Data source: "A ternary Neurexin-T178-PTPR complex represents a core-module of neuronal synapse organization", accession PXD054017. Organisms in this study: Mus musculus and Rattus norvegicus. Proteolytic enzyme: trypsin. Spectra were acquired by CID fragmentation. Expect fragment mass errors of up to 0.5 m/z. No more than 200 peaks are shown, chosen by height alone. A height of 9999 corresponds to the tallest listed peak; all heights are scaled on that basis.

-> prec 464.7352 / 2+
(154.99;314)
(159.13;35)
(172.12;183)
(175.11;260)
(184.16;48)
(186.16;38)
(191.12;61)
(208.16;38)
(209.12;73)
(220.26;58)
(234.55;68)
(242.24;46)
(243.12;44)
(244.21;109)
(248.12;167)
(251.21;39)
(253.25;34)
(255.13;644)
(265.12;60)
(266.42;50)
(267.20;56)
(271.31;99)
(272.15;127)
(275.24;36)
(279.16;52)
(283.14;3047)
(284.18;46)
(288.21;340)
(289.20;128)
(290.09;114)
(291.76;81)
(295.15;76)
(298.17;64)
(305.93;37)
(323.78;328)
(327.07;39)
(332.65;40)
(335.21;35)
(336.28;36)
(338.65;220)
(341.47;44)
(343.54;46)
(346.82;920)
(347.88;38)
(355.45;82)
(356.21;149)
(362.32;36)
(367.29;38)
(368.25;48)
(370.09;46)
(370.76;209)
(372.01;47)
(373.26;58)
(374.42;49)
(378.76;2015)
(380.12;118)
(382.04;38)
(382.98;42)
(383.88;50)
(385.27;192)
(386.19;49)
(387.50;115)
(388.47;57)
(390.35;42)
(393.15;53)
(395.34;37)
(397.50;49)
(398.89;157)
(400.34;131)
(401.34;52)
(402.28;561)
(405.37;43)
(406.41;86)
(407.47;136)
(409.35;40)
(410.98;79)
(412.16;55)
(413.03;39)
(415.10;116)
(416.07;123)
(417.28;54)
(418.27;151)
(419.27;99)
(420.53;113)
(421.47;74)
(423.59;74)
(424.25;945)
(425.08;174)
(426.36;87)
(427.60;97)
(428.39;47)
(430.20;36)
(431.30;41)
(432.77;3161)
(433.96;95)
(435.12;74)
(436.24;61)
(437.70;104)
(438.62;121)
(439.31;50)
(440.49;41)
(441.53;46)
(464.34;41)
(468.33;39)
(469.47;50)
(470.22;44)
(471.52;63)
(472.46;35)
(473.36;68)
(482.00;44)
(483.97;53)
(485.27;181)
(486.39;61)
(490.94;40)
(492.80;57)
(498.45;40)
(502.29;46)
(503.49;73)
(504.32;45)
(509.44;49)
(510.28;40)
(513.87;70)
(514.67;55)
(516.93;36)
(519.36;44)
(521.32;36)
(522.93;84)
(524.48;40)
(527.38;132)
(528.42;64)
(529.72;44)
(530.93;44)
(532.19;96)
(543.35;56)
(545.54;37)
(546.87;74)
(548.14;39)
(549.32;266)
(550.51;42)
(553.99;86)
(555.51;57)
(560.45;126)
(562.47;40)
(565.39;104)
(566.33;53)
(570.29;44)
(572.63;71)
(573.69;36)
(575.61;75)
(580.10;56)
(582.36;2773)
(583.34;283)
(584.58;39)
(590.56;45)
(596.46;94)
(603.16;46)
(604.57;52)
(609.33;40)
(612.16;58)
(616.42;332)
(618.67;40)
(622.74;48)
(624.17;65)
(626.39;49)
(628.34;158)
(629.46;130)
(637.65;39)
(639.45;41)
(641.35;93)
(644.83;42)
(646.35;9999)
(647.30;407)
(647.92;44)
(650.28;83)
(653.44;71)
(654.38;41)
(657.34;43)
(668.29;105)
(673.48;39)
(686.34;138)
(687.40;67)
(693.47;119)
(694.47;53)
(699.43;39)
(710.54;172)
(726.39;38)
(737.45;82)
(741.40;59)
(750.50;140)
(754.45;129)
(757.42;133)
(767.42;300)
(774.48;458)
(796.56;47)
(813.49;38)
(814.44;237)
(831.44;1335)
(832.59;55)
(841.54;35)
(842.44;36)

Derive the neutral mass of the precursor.
The neutral mass is 927.456 Da, from (m/z − 1.00728) × 2.

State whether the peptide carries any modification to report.
Yes, the peptide carries oxidation on M5.

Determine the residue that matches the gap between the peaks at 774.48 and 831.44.
It works out to 56.96, which fits glycine (G) (residue mass 57.02).

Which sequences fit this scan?
PGQPM[+15.9949]NLR
Assignment confidence: near certain, 99%

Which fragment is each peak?
154.99 is b2+, 175.11 is y1+, 255.13 is a3+, 283.14 is b3+, 288.21 is y2+, 323.78 is y5++, 402.28 is y3+, 549.32 is y4+, 550.51 is y4+ M+1, 646.35 is y5+, 647.30 is y5+ M+1, 774.48 is y6+, 814.44 is y7-NH3+, 831.44 is y7+, 832.59 is y7+ M+1

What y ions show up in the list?
y1, y2, y3, y4, y5, y6 and y7.

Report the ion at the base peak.
m/z 646.35, ion y5+, the last 5 residues (PMNLR), charge 1+.

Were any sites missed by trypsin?
None were missed.

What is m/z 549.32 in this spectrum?
m/z 549.32 is y4+: the last 4 residues (MNLR), charge 1+.